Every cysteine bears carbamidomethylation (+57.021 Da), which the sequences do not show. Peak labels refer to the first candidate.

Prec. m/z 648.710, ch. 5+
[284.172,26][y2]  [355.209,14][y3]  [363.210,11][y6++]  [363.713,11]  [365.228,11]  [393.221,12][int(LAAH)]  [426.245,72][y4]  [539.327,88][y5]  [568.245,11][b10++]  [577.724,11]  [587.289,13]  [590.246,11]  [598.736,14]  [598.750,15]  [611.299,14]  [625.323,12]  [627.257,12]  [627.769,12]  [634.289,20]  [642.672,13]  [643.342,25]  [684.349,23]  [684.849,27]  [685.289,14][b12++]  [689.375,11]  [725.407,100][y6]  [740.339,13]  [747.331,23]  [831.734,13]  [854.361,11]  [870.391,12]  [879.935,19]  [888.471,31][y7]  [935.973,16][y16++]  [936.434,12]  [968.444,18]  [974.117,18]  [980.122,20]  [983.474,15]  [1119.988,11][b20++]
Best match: VGFNNSEYHSYAPEANKNTDLYWLAAHK (confidence 90%)
Modifications: none
Elemental formula: C147H207N39O45
Explained intensity: 49%
Bond coverage: 9 of 27
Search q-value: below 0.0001
Measured neutral mass: 3238.514 Da
Order not fixed by the main ion series: V1-S10, Y11-A12, P13-D20, H27-K28

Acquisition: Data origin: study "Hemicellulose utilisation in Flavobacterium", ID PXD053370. organism=Flavobacterium sp. F52. Recorded for this sample: strain: DSM2064 (UW101); material: whole cells; medium: minimal A medium with xyloglucan. Digested with trypsin. Mass spectrometer used: Orbitrap Fusion.